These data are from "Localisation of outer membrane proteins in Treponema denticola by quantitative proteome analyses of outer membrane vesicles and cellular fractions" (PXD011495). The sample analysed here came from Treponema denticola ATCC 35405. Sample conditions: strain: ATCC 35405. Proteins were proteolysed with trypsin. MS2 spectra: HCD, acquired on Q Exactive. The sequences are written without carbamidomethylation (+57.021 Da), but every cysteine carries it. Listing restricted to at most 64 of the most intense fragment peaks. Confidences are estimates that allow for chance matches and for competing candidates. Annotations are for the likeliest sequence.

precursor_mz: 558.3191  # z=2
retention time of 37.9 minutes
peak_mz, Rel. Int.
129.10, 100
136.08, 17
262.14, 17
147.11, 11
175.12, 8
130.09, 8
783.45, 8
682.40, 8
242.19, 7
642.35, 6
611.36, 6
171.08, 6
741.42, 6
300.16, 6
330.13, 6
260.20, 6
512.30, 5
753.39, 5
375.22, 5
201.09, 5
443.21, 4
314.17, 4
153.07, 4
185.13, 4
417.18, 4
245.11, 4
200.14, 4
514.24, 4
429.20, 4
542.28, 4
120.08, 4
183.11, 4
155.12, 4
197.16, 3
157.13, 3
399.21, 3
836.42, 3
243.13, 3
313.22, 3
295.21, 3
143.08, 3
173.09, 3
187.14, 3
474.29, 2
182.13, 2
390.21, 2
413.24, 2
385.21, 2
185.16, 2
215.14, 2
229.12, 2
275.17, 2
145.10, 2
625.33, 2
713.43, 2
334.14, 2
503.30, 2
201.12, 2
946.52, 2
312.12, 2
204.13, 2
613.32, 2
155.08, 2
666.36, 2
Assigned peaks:
- y2 +KD, 262.14
- y3 +L, 375.22
- y4 +V, 474.29
- b2 +KA, 200.14
- b3 +I, 313.22
- b6 +EAE, 642.35
- b7 +V, 741.42
- y2-17, 245.11
- b2-18, 182.13
- b2-17, 183.11
- b3-18, 295.21
- b6-17, 625.33
Candidate sequences:
- KAIEAEVLKD (prob. 0.99)
Modified residues: none
Theoretical neutral mass: 1114.6234 Da
Bonds covered: 5 of 9
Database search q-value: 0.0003
Source protein: Motility protein A (motA, F7IWN1)
Protein's organism: Treponema denticola
Measured neutral mass: 1114.624 Da
Order taken from the database: K1-A2, E4-E6, K9-D10